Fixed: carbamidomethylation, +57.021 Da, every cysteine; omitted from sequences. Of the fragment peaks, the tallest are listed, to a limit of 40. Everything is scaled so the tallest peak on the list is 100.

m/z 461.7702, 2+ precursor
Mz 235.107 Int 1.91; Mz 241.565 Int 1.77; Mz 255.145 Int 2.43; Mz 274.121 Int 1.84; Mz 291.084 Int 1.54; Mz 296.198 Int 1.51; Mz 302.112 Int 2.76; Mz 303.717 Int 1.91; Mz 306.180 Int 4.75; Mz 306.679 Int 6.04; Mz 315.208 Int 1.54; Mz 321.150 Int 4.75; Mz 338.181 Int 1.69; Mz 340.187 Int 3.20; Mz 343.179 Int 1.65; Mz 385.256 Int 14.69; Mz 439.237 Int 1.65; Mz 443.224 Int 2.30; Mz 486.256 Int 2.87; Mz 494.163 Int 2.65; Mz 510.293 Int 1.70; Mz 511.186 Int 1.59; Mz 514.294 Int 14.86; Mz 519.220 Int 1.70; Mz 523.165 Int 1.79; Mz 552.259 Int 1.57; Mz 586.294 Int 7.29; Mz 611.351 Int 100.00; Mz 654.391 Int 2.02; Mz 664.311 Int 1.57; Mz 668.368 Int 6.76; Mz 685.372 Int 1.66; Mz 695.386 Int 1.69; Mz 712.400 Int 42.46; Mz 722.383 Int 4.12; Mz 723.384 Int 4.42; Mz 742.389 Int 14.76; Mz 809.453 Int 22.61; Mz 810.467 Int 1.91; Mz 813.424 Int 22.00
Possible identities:
1. LPTPEIPR	99%
Formula: C42H71N11O12 | Calculated mass: 921.5284 Da | Error: -2.7 ppm | Backbone bonds with an ion: 5 of 7 | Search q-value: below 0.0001 | Protein: Intermembrane lipid transfer protein vps1302 (vps1302, O42926) | Protein's organism: Schizosaccharomyces pombe | Observed mass: 921.526 Da
What each peak is: y5 at 611.351; y6 at 712.400; y7 at 809.453; y4 at 514.294; y3 at 385.256; y5(2+) at 306.180; internal PEI at 340.187; y2-NH3 at 255.145

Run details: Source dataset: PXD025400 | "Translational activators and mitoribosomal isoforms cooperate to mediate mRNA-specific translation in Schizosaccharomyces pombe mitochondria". The sample under study is from Schizosaccharomyces pombe 927. The study identifies translational activators (Cbp7, Cbp8) and partners controlling Cytb and Cox1 synthesis in fission yeast mitochondria. cMyc-tagged Cbp7, Mrh5 and Ppr4 were immunoprecipitated from mitochondrial extracts, with an untagged wild type as control, and co-purifying proteins were identified by LC-MS/MS. Experimental condition: material: mitochondria; extract: anti-cMyc immunoprecipitate. The sample was digested using trypsin. Acquisition was done on timsTOF Pro.